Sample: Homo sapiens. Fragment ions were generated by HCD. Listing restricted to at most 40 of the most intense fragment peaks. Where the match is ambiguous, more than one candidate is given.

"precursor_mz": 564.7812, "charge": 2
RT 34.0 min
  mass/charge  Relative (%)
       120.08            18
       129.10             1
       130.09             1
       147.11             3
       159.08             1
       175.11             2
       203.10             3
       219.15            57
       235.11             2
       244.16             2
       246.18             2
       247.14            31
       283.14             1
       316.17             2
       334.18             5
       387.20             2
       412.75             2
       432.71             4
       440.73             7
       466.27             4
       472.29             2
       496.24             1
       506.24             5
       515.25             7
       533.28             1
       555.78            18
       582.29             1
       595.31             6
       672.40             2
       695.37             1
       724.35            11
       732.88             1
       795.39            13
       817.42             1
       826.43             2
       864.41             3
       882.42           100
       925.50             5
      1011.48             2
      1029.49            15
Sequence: VFSAEEGYVK
Reliability: 99%
Other possibilities: n/a
PTMs: none
Chemical formula: C52H77N11O17
Theoretical neutral mass: 1127.5499 Da
Precursor error: -1.8 ppm
Bond coverage: 8 of 9
Organism: Homo sapiens
Annotated peaks: 120.08 (imm(F)) | 129.10 (y1-H2O) | 130.09 (y1-NH3) | 147.11 (y1) | 159.08 (internal SA) | 219.15 (a2) | 235.11 (internal FS) | 246.18 (y2) | 247.14 (b2) | 316.17 (b3-H2O) | 334.18 (b3) | 387.20 (b4-H2O) | 432.71 (y8-H2O++) | 466.27 (y4) | 506.24 (y9-H2O++) | 515.25 (y9++) | 555.78 (precursor-H2O++) | 595.31 (y5) | 724.35 (y6) | 795.39 (y7) | 864.41 (y8-H2O) | 882.42 (y8) | 1011.48 (y9-H2O) | 1029.49 (y9)